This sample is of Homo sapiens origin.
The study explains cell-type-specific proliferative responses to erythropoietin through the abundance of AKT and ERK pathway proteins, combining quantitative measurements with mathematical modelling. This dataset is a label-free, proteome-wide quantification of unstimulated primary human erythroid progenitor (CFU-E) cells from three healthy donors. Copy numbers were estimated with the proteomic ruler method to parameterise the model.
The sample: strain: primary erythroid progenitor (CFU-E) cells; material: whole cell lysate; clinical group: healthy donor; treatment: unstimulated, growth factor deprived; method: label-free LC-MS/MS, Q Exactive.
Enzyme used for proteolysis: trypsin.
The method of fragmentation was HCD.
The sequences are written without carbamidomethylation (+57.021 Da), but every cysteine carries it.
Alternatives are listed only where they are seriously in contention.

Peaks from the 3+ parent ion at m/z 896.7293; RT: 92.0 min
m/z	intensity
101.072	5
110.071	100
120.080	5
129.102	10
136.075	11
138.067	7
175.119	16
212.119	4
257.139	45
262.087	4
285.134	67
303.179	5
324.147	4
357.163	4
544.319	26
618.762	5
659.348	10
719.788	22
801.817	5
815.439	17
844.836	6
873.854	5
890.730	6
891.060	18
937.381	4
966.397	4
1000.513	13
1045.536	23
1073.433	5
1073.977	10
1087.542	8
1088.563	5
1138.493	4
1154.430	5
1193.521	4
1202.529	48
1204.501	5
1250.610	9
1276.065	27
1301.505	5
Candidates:
1. HFGAEYRDMESDYSGQGVDQLQR, 0.99
Mods: none | Order taken from the database: G3-A4, Y6-E10, S11-D12, G15-Q16, G17-V18, Q20-L21
What each peak is:
* 101.072 = Imm-Q
* 110.071 = Imm-H
* 120.080 = Imm-F
* 136.075 = Imm-Y
* 175.119 = y1
* 257.139 = a2
* 285.134 = b2
* 303.179 = y2
* 324.147 = b3-H2O
* 544.319 = y4
* 618.762 = b10++
* 659.348 = y5
* 719.788 = b12++
* 815.439 = y7
* 844.836 = b14++
* 890.730 = p-H2O+++
* 891.060 = p-NH3+++
* 937.381 = b16++
* 1000.513 = y9
* 1073.977 = y18++
* 1087.542 = y10
* 1138.493 = y19++
* 1193.521 = b21++
* 1202.529 = y21++
* 1250.610 = y11
* 1276.065 = y22++